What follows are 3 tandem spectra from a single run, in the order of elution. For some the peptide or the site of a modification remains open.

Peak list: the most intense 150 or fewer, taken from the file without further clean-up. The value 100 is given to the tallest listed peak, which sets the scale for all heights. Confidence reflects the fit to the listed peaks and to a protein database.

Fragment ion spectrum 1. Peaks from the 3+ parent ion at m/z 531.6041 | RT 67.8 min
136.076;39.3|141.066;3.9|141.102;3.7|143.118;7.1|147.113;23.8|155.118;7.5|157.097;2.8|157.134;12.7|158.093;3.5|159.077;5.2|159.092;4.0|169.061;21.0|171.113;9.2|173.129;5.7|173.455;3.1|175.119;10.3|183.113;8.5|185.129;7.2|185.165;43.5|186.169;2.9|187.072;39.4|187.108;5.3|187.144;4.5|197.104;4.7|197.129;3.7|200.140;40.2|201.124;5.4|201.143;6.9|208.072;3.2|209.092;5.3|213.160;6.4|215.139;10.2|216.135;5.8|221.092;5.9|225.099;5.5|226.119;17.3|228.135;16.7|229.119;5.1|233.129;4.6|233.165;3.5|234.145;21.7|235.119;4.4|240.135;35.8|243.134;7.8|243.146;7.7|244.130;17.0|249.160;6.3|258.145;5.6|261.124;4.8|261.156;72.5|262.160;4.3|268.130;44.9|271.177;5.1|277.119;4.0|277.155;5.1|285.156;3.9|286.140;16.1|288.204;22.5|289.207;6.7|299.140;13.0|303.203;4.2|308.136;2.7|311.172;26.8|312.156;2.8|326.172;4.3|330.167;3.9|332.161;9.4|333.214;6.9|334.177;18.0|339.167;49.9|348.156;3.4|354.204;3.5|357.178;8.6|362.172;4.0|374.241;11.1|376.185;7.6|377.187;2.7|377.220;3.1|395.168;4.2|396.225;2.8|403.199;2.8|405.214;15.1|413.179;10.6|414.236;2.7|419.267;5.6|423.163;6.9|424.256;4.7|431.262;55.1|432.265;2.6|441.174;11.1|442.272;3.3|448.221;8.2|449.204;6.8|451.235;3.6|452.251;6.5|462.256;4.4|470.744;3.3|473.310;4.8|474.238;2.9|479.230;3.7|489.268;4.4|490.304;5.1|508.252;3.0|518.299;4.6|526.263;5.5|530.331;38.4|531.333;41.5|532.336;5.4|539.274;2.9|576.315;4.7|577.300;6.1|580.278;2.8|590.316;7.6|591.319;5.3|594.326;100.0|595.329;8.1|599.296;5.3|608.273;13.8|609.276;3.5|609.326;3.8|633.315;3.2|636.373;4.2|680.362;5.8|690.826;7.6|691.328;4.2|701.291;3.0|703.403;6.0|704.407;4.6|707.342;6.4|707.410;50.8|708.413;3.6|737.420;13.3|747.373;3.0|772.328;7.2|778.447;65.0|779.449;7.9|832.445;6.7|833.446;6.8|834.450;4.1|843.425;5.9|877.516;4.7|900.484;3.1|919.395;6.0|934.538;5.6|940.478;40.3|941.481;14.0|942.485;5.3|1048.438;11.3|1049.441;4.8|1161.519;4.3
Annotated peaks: 136.076 is imm. Y, 147.113 is y_1, 185.165 is a_2, 186.169 is a_2 13C, 213.160 is b_2, 216.135 is y_2-18, 234.145 is y_2, 333.214 is y_3, 448.221 is b_8-18^2, 462.256 is y_4, 470.744 is y_8^2, 539.274 is y_9^2, 609.326 is y_5, 633.315 is y_11^2, 680.362 is y_6, 690.826 is y_12^2, 691.328 is y_12^2 13C, 747.373 is y_13^2, 843.425 is y_7, 940.478 is y_8, 941.481 is y_8 13C, 942.485 is y_8 13C2
Possible peptides:
1. VIDTSHPYAFEVSK (prob. 0.50)
2. IVDTSHPYAFEVSK (prob. 0.45)
Further peaks fit a co-eluting peptide: EGVALYGINK, 2+, precursor 532.29. Ions: 187.072 is b_2, 261.156 is y_2, 286.140 is b_3, 357.178 is b_4, 374.241 is y_3, 431.262 is y_4, 594.326 is y_5, 707.410 is y_6, 778.447 is y_7, 877.516 is y_8, 934.538 is y_9

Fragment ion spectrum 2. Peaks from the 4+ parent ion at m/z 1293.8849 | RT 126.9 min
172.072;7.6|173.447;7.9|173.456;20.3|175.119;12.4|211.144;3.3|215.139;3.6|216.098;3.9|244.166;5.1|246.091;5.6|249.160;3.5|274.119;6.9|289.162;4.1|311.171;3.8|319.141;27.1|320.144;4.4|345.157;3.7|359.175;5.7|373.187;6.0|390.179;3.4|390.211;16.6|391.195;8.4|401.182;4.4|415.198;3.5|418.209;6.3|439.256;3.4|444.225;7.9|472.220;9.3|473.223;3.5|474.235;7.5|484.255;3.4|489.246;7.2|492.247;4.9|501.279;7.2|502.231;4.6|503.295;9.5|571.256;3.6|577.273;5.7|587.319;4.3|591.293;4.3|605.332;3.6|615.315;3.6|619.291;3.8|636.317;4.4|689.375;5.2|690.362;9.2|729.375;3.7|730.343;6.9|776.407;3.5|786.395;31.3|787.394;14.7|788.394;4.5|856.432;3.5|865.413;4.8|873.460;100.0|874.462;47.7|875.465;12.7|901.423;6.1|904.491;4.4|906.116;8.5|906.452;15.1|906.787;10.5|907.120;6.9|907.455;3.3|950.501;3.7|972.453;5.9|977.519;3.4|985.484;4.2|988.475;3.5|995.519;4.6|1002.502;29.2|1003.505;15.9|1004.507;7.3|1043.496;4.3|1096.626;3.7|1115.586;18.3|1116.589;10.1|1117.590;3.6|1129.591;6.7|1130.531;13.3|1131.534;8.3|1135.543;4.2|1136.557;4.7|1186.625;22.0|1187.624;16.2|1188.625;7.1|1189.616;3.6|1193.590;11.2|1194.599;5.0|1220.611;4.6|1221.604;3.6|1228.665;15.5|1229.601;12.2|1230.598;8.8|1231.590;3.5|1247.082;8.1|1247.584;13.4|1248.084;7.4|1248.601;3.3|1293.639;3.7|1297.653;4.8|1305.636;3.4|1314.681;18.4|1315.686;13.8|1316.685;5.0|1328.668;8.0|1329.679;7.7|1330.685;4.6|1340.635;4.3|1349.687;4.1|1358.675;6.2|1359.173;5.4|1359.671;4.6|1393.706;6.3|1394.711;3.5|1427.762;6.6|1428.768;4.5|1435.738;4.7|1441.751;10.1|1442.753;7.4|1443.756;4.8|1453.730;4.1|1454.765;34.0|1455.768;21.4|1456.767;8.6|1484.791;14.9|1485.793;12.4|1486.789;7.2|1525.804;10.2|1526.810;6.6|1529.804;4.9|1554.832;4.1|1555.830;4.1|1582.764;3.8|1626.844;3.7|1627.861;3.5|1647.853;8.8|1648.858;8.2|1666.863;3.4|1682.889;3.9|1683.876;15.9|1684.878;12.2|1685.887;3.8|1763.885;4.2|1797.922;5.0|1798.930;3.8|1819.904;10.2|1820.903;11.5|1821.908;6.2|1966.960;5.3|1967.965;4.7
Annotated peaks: no ion series assigned
Possible peptides: not identified

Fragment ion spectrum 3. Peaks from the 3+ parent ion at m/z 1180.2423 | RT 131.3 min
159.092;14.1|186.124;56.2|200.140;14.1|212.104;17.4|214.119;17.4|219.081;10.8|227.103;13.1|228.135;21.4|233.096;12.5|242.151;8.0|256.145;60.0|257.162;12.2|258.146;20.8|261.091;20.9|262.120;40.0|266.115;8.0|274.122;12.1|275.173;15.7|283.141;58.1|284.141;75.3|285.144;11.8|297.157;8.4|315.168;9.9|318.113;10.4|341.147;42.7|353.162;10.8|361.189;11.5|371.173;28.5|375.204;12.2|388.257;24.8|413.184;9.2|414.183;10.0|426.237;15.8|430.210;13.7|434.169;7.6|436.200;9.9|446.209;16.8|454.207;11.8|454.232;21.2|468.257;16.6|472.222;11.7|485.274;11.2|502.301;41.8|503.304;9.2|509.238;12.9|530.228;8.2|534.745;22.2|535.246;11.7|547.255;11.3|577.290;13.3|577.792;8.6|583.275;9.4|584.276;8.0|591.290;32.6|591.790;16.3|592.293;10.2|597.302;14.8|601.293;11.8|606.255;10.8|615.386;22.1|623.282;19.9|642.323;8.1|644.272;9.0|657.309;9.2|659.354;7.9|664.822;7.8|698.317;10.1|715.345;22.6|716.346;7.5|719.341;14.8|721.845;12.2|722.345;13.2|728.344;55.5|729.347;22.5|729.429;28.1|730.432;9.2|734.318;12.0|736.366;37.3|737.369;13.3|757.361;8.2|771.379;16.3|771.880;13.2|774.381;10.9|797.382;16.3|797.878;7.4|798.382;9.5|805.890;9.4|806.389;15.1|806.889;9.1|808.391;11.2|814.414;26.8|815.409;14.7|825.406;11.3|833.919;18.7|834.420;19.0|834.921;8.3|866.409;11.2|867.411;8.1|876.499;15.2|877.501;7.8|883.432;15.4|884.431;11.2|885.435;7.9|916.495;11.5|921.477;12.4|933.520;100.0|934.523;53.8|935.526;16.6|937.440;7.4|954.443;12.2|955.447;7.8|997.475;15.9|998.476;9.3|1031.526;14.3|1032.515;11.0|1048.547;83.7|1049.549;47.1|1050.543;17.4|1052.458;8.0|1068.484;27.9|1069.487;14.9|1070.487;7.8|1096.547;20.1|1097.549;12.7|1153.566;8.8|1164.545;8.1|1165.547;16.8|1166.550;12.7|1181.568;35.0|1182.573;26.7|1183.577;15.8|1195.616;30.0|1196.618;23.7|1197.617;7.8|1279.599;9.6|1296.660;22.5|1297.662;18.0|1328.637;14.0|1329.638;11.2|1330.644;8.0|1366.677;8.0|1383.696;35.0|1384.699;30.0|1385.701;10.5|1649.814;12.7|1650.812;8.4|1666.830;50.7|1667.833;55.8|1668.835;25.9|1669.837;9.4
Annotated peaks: no ion series assigned
Possible peptides: unassigned

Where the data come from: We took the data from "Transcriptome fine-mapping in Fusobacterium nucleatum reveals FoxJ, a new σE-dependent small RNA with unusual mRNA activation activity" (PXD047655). Sample source (organism): Fusobacterium nucleatum subsp. nucleatum ATCC 23726. Conditions of this sample: strain: ATCC 23726; material: cells; genome: NZ_CP028109.1. Proteolysis: trypsin. Data were collected with HCD fragmentation on Orbitrap Fusion.